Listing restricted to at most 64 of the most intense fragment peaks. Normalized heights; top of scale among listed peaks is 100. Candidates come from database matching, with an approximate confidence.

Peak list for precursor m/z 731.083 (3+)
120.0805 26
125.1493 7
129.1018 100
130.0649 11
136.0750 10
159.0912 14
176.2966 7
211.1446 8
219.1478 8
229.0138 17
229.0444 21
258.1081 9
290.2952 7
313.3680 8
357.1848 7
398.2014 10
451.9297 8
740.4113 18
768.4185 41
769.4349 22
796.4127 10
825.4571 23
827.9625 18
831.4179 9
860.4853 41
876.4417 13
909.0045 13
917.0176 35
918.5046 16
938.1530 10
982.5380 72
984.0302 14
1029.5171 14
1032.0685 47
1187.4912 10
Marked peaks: y6 740.4113; y13++ 768.4185; y15++ 860.4853; y16++ 917.0176; y17++ 982.5380; y18++ 1032.0685; b2-NH3 211.1446; Imm-F 120.0805
Peptide: KVMLALPSVRQIDATFVRF
Reliability: 0.90
Modifications: none; Bonds covered: 6 of 18; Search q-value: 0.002; Measured neutral mass: 2190.227 Da

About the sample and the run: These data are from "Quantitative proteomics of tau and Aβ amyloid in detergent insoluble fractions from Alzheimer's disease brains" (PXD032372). The material is from Homo sapiens. The sample: material: frontal cortex; clinical group: Alzheimer's disease. Digestion enzyme: Lys-N. Fragmentation: HCD; instrument: Orbitrap Eclipse.